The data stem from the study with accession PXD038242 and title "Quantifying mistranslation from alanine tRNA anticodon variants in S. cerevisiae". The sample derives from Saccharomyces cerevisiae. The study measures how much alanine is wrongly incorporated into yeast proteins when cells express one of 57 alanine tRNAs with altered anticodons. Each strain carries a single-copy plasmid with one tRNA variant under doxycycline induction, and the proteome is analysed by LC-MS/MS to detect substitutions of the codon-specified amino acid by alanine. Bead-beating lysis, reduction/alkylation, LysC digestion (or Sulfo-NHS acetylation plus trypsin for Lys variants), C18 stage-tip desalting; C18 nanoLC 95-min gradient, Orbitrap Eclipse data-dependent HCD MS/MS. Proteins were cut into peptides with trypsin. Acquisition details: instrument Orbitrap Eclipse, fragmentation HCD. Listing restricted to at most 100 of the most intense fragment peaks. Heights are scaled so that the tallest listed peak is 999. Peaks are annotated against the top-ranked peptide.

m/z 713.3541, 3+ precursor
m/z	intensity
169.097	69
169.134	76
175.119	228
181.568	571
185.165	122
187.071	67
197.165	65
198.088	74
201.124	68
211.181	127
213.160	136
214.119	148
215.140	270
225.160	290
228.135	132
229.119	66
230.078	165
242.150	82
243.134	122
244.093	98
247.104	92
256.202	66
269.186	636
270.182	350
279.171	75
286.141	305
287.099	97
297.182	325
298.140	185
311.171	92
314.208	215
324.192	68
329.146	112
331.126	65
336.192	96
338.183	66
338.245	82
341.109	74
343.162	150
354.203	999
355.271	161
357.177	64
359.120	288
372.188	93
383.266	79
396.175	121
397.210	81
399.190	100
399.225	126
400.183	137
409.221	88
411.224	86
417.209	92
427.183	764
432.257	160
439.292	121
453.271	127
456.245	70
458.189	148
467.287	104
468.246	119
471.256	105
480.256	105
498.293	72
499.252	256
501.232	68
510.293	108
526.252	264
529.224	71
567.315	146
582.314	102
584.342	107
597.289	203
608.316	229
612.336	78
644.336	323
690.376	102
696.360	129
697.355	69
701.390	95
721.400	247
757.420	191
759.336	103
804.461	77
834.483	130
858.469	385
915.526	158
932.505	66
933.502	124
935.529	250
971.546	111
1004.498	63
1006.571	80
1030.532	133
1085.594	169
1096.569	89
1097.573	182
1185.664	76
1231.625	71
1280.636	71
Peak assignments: y1 175.12, b2 214.12, b3 329.15, y2 338.18, y3 409.22, b4 458.19, y4 480.26, y5 608.32, y6 721.40, b6 759.34, y7 834.48, y8 935.53, y9 1006.57, y11 1280.64
Match: VNDEMK[Acetyl]VNC[Carbamidomethyl]ATLLQAAYR [90%]
PTMs: acetylation on K6 and carbamidomethylation on C9
Formula: C90H148N26O30S2
Theoretical neutral mass: 2137.0296 Da
Mass error: +5.1 ppm
Share of listed intensity explained: 13%
Backbone bonds with an ion: 14 of 17
Species: Saccharomyces cerevisiae
Order not shown by the fragments: V1-N2, M5-K6, N8-C9